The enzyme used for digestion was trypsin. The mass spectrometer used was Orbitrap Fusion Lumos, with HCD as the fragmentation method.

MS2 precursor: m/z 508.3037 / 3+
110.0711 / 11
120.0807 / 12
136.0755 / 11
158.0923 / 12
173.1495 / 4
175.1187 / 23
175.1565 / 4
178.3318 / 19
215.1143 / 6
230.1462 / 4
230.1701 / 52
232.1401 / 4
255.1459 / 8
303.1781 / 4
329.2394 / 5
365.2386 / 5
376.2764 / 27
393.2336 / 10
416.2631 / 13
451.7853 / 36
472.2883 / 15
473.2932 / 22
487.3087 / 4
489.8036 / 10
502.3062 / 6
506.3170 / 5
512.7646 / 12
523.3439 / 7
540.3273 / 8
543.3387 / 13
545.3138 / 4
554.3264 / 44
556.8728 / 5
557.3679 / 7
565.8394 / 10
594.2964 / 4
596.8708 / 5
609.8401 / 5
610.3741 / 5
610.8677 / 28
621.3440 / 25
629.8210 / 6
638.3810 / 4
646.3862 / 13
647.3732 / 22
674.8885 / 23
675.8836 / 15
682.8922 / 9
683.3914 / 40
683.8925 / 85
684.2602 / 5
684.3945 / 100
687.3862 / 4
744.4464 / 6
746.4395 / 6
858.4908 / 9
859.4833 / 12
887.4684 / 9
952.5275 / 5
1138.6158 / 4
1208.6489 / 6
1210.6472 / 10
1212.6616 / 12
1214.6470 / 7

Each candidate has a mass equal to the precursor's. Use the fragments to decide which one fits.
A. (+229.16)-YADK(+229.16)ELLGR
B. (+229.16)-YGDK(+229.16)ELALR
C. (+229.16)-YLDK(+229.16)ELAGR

C, peptide (+229.16)-YLDK(+229.16)ELAGR. The matched b and y ions number 6 for A, 4 for B and 13 for C.

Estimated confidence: 99%
Assignments: 136.0755 (imm Y); 158.0923 (y1-NH3); 175.1187 (y1); 215.1143 (y2-NH3); 230.1701 (intact tag); 232.1401 (y2); 303.1781 (y3); 365.2386 (a1); 393.2336 (b1); 416.2631 (y4); 451.7853 (y6++); 489.8036 (b4++); 506.3170 (b2); 554.3264 (b5++); 565.8394 (y8++); 610.8677 (b6++); 621.3440 (b3); 646.3862 (b7++)